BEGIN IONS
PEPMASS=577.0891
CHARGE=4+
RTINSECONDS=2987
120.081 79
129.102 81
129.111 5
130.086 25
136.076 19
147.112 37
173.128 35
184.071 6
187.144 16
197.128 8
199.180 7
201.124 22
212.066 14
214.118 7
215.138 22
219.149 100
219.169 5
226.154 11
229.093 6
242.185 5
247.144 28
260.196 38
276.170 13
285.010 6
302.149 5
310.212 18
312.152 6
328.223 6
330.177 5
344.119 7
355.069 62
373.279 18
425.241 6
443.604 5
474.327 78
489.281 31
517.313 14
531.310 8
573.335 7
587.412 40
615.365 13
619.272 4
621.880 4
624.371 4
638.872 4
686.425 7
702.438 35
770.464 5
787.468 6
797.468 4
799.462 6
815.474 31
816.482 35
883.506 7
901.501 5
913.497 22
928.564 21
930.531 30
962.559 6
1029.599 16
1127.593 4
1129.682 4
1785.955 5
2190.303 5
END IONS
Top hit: VFKNPKFSILTVNNDITLLK via the M+1 peak
Probability: 0.90
Next best: nothing close
Modified residues: none
Molecular formula: C108H178N26O29
Share of listed intensity explained: 75%
Bonds covered: 12 of 19
Residues whose order the peaks leave open: V1-F2, K3-N4, P5-I9, L10-T11
Matched peaks:
mz,ion
120.081,F immonium
129.102,y1-H2O+
130.086,y1-NH3+
147.112,y1+
173.128,int(SI-CO)
187.144,y3++
197.128,int(LT-H2O)
201.124,int(SI)
214.118,int(VN)
215.138,int(LT)
219.149,a2+
226.154,int(PK)
229.093,int(NN)
242.185,y2-H2O+
247.144,b2+
260.196,y2+
276.170,int(FK)
310.212,int(ILT-H2O)
328.223,int(ILT)
344.119,int(NND)
373.279,y3+
474.327,y4+
489.281,b4+
531.310,b9++
573.335,int(PKFSI)
587.412,y5+
686.425,int(PKFSIL)
702.438,y6+
799.462,y7-NH3+
816.482,y7+
913.497,y8-NH3+
930.531,y8+
1029.599,y9+

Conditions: Biological source: Homo sapiens. The proteins had been digested by trypsin. For these spectra the fragmentation method was HCD.